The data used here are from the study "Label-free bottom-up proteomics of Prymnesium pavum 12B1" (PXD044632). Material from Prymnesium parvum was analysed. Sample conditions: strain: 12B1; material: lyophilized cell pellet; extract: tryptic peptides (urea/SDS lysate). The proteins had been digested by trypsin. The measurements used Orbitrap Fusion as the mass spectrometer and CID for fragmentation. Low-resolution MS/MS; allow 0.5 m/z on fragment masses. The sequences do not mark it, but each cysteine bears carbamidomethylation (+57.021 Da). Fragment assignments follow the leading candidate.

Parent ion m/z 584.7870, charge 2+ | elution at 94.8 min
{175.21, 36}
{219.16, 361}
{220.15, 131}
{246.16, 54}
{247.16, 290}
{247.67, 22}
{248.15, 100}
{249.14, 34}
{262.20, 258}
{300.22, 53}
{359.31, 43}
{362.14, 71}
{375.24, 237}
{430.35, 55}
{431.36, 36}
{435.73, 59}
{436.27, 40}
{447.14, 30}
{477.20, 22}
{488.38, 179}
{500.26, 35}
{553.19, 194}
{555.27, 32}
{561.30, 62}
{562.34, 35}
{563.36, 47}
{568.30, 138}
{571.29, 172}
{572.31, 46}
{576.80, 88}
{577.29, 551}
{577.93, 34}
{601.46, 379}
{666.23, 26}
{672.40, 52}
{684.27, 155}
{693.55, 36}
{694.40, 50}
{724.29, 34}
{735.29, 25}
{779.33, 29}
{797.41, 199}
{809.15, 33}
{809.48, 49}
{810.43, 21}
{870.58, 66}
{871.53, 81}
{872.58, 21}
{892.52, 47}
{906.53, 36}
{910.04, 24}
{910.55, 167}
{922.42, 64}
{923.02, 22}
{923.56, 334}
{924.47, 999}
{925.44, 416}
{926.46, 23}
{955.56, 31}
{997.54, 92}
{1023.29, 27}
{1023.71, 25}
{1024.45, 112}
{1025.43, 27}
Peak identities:
- 219.16: a2
- 923.56: b8
- 247.16: b2
- 362.14: b3
- 922.42: y8
- 561.30: y5
- 430.35: y4
- 246.16: y2
- 359.31: y3
- 477.20: b4
Proposed sequence: FVDDMMALVK
Confidence: fairly high
Mods: none
Formula: C52H85N11O15S2
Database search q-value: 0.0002
Organism: Prymnesium parvum